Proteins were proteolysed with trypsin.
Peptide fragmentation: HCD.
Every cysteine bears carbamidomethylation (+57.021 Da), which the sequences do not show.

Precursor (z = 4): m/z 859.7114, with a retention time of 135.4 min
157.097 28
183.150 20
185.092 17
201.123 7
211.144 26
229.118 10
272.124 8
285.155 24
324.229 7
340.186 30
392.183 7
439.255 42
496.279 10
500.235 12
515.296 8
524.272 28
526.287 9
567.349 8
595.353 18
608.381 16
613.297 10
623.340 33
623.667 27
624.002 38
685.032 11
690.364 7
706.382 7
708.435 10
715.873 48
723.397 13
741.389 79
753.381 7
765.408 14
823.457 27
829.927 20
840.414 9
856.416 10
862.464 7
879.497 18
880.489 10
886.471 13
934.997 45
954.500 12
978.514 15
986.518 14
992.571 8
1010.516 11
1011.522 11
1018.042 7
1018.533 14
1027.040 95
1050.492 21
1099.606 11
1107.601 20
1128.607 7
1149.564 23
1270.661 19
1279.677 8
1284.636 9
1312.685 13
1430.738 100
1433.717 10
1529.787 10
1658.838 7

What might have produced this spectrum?
GVQPLLDGVIDYLPSPLEVPAIVGHDPERPDK
ID confidence: very strong
Competing matches: -

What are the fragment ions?
157.097: b2, 183.150: int(PL-CO), 185.092: int(PS), 201.123: int(LD-CO), 211.144: int(PL), 229.118: int(LD), 272.124: int(DGV), 285.155: b3, 324.229: int(PLL), 340.186: int(PLE), 392.183: int(IDY), 439.255: int(PLLD), 496.279: int(PLLDG), 515.296: y4, 524.272: int(PSPLE), 608.381: b6, 623.340: int(PSPLEV), 623.667: y17³⁺, 624.002: y17³⁺+i, 685.032: y19³⁺, 706.382: b7-NH3, 715.873: y13²⁺, 723.397: b7, 741.389: y6, 765.408: y14²⁺, 829.927: y15²⁺, 856.416: y7, 862.464: b9-NH3, 879.497: b9, 886.471: y16²⁺, 934.997: y17²⁺, 978.514: y18²⁺, 992.571: b10, 1018.042: y19-H2O²⁺, 1018.533: y19-NH3²⁺, 1027.040: y19²⁺, 1050.492: y9, 1107.601: b11, 1149.564: y10, 1270.661: b12, 1430.738: y13, 1658.838: y15

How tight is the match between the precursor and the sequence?
The calculated m/z equals 859.7094; accordingly, the error equals +2.3 ppm.